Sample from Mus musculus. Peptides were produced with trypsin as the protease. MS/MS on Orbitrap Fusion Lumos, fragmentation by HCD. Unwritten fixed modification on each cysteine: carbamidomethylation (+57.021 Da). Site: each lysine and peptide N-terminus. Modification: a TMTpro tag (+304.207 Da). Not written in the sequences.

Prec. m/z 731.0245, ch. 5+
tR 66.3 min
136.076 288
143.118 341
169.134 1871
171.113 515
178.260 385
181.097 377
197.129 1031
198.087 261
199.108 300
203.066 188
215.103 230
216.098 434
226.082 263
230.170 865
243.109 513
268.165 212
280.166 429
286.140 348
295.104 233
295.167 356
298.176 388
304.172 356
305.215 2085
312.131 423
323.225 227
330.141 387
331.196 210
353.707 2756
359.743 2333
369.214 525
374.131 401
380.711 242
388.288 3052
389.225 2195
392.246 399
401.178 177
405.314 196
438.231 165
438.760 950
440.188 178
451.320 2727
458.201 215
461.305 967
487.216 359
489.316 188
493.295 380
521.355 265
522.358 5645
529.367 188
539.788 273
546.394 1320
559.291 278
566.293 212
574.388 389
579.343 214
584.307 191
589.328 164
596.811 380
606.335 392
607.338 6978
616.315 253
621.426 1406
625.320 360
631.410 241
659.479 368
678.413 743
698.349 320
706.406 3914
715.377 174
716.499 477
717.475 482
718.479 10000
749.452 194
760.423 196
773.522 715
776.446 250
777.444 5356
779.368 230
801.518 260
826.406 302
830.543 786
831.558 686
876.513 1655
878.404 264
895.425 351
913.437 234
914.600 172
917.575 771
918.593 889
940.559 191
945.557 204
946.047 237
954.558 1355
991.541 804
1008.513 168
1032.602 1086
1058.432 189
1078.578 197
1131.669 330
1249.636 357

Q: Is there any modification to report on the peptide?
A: None to report.

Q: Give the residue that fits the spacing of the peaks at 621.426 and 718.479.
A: Gap of 97.053 observed, consistent with residue mass 97.053 for proline (P).

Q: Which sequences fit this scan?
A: STNVAVDSGGGLLKPTVASQNQSLPVAK
Estimated confidence: confident, 99%

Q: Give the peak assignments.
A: 143.118 int. VA-CO; 169.134 int. PV-CO; 171.113 int. VA; 181.097 int. PT-H2O; 197.129 int. PV; 198.087 int. TN-H2O; 199.108 int. PT; 203.066 int. DS; 215.103 int. VD; 216.098 int. TN; 243.109 int. QN; 268.165 int. PVA; 280.166 int. PTV-H2O; 286.140 int. AVD; 298.176 int. PTV; 305.215 tag ion; 312.131 int. SQN-H2O; 330.141 int. SQN; 359.743 y4++; 369.214 int. PTVA; 392.246 b1+; 401.178 int. ASQN; 451.320 y1+; 458.201 int. SQNQ; 493.295 b2+; 522.358 y2+; 546.394 int. LK; 579.343 a3+; 584.307 int. PTVASQ; 589.328 b3-H2O+; 607.338 b3+; 621.426 y3+; 631.410 int. KPT; 659.479 int. LLK; 678.413 a4+; 706.406 b4+; 716.499 int. GLLK; 718.479 y4+; 749.452 a5+; 760.423 b5-NH3+; 777.444 b5+; 831.558 y5+; 876.513 b6+; 918.593 y6+; 945.557 b14-H2O++; 946.047 b14-NH3++; 954.558 b14++; 991.541 b7+; 1078.578 b8+; 1249.636 b11+

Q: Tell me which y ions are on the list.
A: y1, y2, y3, y4, y5 and y6.

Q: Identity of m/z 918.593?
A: m/z 918.593, ion y6+, the last 6 residues (SLPVAK), charge 1+.

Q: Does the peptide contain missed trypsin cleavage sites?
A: No site was missed.

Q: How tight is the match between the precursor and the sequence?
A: Calc. m/z 731.0238, error +1.0 ppm.